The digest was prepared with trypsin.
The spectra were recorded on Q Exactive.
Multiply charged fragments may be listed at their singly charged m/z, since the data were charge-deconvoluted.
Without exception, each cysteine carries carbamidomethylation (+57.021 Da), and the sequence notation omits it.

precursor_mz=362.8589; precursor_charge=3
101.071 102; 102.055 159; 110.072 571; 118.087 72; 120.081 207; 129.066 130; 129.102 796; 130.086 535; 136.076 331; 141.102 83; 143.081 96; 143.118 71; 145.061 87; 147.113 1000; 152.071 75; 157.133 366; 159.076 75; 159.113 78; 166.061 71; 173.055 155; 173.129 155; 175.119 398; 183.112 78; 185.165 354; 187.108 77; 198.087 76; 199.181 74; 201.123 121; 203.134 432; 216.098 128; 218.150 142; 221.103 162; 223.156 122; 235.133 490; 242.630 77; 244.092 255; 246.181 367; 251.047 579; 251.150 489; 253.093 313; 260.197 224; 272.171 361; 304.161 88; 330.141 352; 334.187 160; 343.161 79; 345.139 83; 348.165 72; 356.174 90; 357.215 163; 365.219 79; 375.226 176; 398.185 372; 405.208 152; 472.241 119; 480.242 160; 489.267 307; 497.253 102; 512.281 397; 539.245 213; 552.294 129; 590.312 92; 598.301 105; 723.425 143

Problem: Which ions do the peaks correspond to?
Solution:
147.113: y1
129.102: y1-18
110.072: immonium H
130.086: y1-17
251.150: b2
398.185: b3
246.181: y2
489.267: y4
375.226: y3
357.215: y3-18
334.187: b3-64
102.055: immonium E
223.156: a2
472.241: y4-17
598.301: b5
497.253: b4
590.312: y5
345.139: internal TNE
343.161: internal NEV
348.165: b6-17^2

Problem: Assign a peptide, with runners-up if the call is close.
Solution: LHM(ox)VTNEVK
Match confidence: very strong

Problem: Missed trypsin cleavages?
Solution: There are none.

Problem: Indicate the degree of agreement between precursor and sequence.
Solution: Using the theoretical m/z of 362.8586, one obtains an error of +0.9 ppm.